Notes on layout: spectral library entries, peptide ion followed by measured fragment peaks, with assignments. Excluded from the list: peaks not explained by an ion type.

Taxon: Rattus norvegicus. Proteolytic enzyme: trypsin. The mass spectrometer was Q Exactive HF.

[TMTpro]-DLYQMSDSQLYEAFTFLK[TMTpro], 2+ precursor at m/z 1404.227
(451.320,100) y1, (2807.442,53) precursor, (1157.547,46) b7, (824.447,45) b4, (420.241,43) b1, (1372.637,42) b9,
(812.520,41) y4, (696.389,40) b3, (1485.721,39) b10, (711.472,36) y3, (955.488,36) b5, (564.404,34) y2,
(1030.626,33) y6, (959.589,30) y5, (533.325,28) b2, (1322.732,28) y8
Assignment confidence: confident, 99%

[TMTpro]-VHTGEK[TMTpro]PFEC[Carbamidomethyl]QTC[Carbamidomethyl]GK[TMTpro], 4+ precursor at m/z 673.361
(1260.756,100) b6, (668.372,51) y3, (508.342,49) y2, (769.419,33) y4, (451.320,23) y1, (828.453,21) b5,
(541.342,21) b2, (404.283,20) b1, (110.071,20) H immonium, (1634.923,19) b9 iso1, (305.215,19) tag ion, (1232.761,17) a6,
(1633.922,17) b9, (1504.879,14) b8, (1242.745,12) b6-H2O, (642.390,9) b3, (374.171,7) int(PFE), (720.422,7) int(TGEK[TMTpro]),
(699.410,6) b4
Assignment confidence: confident, 99%